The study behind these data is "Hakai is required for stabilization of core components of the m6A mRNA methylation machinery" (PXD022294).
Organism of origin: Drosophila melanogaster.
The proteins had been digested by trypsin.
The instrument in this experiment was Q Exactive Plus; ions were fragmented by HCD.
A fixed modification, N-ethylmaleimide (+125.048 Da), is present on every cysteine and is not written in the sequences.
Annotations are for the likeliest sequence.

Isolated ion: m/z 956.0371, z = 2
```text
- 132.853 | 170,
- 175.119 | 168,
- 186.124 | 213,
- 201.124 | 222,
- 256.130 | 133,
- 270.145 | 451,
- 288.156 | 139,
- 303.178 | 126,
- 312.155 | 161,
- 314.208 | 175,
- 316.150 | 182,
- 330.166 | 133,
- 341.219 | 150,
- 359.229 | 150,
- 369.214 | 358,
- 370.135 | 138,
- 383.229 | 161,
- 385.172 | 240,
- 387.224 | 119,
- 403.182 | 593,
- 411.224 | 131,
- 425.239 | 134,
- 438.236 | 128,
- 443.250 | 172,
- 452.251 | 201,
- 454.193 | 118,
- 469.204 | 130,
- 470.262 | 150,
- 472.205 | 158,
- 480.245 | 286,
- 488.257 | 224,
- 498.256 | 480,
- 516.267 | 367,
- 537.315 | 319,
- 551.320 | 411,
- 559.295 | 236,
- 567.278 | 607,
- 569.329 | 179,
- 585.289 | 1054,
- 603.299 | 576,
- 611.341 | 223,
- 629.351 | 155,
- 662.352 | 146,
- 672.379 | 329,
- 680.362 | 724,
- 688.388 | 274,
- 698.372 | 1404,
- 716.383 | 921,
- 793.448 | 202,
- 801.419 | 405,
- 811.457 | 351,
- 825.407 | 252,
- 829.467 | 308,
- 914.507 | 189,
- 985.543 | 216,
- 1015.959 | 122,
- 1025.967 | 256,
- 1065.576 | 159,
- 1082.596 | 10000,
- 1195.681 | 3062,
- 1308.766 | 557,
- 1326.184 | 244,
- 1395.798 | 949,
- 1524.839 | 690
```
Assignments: 175.119 y1 +R | 303.178 y2 +Q | 488.257 y4 +NA | 559.295 y5 +A | 672.379 y6 +L | 801.419 y7 +E | 914.507 y8 +L | 985.543 y9 +A | 1082.596 y10 +P | 1195.681 y11 +I | 1308.766 y12 +I | 1395.798 y13 +S | 1524.839 y14 +Q(+0.98) | 201.124 b2 +IS | 288.156 b3 +S | 387.224 b4 +V | 516.267 b5 +Q(+0.98) | 603.299 b6 +S | 716.383 b7 +I | 829.467 b8 +I | 1065.576 y10-NH3 | 270.145 b3-H2O | 369.214 b4-H2O | 498.256 b5-H2O | 585.289 b6-H2O | 698.372 b7-H2O | 811.457 b8-H2O | 359.229 a4 | 688.388 a7 | 312.155 int. Q(+0.98)SI-H2O | 314.208 int. SII | 316.150 int. SVQ(+0.98) | 330.166 int. Q(+0.98)SI | 403.182 int. SSVQ(+0.98) | 411.224 int. PALE | 443.250 int. Q(+0.98)SII
Best match: ISSVQ(+0.98)SIIPALELANAQR
Probability correct: 0.99
PTMs: deamidation on Q5; Molecular formula: C83H143N23O28; Precursor error: +6.5 ppm; Intensity explained: 80%; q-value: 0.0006; Taxon: Drosophila melanogaster; Residues whose order the peaks leave open: I1-S2, N15-A16